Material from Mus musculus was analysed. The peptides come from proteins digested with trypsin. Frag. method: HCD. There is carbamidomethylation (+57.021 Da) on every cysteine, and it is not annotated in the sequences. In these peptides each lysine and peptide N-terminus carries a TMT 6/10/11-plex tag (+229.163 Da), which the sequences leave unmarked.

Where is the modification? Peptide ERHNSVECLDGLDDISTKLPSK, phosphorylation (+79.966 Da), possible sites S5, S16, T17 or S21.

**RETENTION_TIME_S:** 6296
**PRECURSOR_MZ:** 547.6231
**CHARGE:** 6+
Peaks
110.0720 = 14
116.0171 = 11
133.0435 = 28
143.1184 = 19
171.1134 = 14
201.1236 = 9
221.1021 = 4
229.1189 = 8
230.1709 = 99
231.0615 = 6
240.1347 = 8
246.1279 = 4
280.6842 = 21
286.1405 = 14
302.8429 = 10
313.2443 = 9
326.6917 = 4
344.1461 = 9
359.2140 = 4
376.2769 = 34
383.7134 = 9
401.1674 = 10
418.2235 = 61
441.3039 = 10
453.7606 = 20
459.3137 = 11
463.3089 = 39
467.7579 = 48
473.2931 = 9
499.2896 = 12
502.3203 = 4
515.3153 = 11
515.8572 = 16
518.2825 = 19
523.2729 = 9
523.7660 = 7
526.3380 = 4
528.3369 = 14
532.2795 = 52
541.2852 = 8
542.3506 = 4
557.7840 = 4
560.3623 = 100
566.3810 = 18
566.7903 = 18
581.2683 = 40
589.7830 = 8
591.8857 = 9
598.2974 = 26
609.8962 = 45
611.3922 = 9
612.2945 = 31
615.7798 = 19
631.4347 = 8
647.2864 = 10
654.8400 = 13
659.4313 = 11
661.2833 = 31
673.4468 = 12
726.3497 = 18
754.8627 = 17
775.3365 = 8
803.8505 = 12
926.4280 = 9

It is S5, and not S16, that fits b7(2+) at 581.2683, y7(2+) at 609.8962 and b8(2+) at 661.2833. A modification at S5 accounts for b7(2+) at 581.2683, y7(2+) at 609.8962 and b8(2+) at 661.2833, whereas one at T17 does not. Judged by y3 at 560.3623, b7(2+) at 581.2683 and y7(2+) at 609.8962, the fit is to S5 and not to S21. Assigned site S5: ERHNS(+79.97)VECLDGLDDISTKLPSK.

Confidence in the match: secure, 99%
Fragment ions: 110.0720 [imm H], 133.0435 [imm C(cam)], 143.1184 [internal GL-28], 171.1134 [internal GL], 201.1236 [internal IS], 229.1189 [internal VE], 230.1709 [tag ion], 231.0615 [internal DD], 280.6842 [y3(2+)], 286.1405 [internal LDG], 326.6917 [b3(2+)], 344.1461 [internal LDD], 359.2140 [b1], 376.2769 [y1], 383.7134 [b4(2+)], 401.1674 [internal DGLD], 418.2235 [b5-98(2+)], 441.3039 [internal TK-18], 459.3137 [internal TK], 463.3089 [y2], 467.7579 [b6-98(2+)], 515.3153 [b2], 515.8572 [y5(2+)], 532.2795 [b7-98(2+)], 542.3506 [y3-18], 560.3623 [y3], 566.3810 [y6(2+)], 581.2683 [b7(2+)], 609.8962 [y7(2+)], 612.2945 [b8-98(2+)], 659.4313 [internal ISTK], 661.2833 [b8(2+)], 673.4468 [y4], 726.3497 [b10-98(2+)], 754.8627 [b11-98(2+)], 775.3365 [b10(2+)], 803.8505 [b11(2+)], 926.4280 [b14-98(2+)]